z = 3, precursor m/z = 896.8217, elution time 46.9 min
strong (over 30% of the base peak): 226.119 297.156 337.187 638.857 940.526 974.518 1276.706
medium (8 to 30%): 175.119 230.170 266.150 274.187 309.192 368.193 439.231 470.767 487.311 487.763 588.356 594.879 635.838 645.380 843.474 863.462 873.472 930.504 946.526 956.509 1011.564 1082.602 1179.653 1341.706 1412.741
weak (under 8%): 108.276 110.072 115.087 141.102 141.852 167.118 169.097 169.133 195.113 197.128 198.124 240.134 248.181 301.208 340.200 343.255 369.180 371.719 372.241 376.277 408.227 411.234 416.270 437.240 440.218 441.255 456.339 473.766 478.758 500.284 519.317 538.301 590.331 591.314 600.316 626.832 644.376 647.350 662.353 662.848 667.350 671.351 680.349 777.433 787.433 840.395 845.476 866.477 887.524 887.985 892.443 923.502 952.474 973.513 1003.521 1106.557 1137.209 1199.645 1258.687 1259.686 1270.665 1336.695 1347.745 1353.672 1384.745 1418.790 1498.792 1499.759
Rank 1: (tmt)-SVATGPMTPQAAAPPAAPPVFPEVR
Confidence: very high, 99%
Other candidates: none
PTMs: a TMT 6/10/11-plex tag on the N-terminus
Monoisotopic mass: 2687.4308 Da
Precursor error: +4.6 ppm
Bond coverage: 18 of 24
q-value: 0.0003
Organism: Rattus norvegicus
Observed mass: 2687.443 Da
Fragment matches: 141.10 internal-AP-CO, 167.12 internal-PP-CO, 169.10 internal-AP, 169.13 internal-PV-CO, 175.12 y1, 195.11 internal-PP, 197.13 internal-PV, 198.12 internal-PQ-CO, 226.12 internal-PQ, 230.17 intact tag, 240.13 internal-AAP, 266.15 internal-APP, 274.19 y2, 297.16 internal-PQA, 337.19 internal-AAPP, 368.19 internal-PQAA, 416.27 b2, 439.23 internal-PQAAA, 470.77 y8++, 487.31 b3, 500.28 y4, 538.30 internal-PPVFP, 588.36 b4, 590.33 y11++, 638.86 y12++, 645.38 b5, 647.35 y5, 667.35 internal-PPVFPE, 843.47 y7, 845.48 a7, 873.47 b7, 923.50 y8-NH3, 940.53 y8, 946.53 a8, 956.51 b8-H2O, 974.52 b8, 1011.56 y9, 1082.60 y10, 1179.65 y11, 1258.69 y12-H2O, 1259.69 y12-NH3, 1270.67 b11, 1276.71 y12, 1341.71 b12, 1347.75 y13, 1384.75 a13, 1412.74 b13, 1418.79 y14

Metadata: Organism(s): Rattus norvegicus. Proteins were proteolysed with trypsin. Mass spectrometer Q Exactive HF, fragmentation HCD.